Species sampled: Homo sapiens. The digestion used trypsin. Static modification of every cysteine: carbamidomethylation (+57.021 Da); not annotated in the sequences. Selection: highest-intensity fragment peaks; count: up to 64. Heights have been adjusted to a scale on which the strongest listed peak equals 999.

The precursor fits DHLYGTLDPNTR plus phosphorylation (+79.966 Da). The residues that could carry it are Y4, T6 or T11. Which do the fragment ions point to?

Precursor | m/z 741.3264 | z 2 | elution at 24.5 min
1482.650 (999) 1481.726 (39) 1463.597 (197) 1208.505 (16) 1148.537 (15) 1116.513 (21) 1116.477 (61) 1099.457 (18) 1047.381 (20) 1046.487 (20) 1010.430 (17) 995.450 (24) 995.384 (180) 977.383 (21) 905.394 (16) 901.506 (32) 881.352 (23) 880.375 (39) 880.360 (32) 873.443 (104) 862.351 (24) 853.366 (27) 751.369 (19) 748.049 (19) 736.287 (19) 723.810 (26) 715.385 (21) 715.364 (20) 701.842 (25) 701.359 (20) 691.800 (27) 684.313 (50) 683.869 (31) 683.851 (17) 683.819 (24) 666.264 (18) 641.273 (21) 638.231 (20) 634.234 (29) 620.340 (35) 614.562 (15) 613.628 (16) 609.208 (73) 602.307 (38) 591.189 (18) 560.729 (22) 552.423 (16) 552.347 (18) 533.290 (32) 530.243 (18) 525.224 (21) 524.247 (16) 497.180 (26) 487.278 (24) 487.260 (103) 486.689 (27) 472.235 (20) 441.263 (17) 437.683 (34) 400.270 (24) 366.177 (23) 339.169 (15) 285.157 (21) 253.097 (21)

Compatible with b4 at 609.208 and y8 at 873.443: Y4. Not compatible: T6. Ion evidence (y4 at 487.260, y8 at 873.443 and b8 at 995.384) fits Y4, not T11. Answer: Y4 (DHLY[+79.9663]GTLDPNTR).

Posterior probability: 99%
What each peak is: b8 (995.384), y8 (873.443), y4 (487.260), b4 (609.208), y9 (1116.477), b7 (880.360), b7-H2O (862.351), y11++ (683.819), b3 (366.177), b8-H2O (977.383), b2 (253.097), y6 (715.364), b4-H2O (591.189), y9-NH3 (1099.457)